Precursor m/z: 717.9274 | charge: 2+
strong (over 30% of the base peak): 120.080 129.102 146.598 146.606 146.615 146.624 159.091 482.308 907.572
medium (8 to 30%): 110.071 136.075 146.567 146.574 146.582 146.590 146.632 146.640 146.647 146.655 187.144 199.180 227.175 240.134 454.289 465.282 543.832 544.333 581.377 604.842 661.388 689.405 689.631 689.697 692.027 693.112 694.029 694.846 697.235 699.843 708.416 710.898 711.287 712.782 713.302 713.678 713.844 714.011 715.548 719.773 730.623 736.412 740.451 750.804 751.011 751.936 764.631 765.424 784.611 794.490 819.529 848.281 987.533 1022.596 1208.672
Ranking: {"LLWDPTKVPPRL": "99%"}
Molecular formula: C69H111N17O16
Precursor mass error: +0.5 ppm
Explained intensity: 24%
Backbone bonds with an ion: 6 of 11
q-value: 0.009
From protein: Flavin reductase (NADPH) (BLVRB, P30043)
Residues: 114-125
Species: Homo sapiens
Precursor neutral mass: 1433.840 Da
Order taken from the database: P5-K7, P9-L12
Identified fragments:
mz,ion
907.572,y8
482.308,y4
159.091,immonium W
199.180,a2
465.282,y4-NH3
454.289,y8 2+
604.842,y10 2+
661.388,y11 2+
581.377,y5
1022.596,y9
227.175,b2
1208.672,y10

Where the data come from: In terms of species, the sample is from Homo sapiens. Sample details: run type: fraction series; strain: SK-N-MC expressing HLA-A*02:01; material: cells; health: Ewing sarcoma; treatment: interferon gamma; dose: 100 IU/mL; time: 24 h; extract: HLA class I peptides (bb7.2 immunoprecipitation); fraction: 8. Proteolytic digestion was not part of the sample preparation. Instrument and fragmentation method: Orbitrap Fusion, HCD.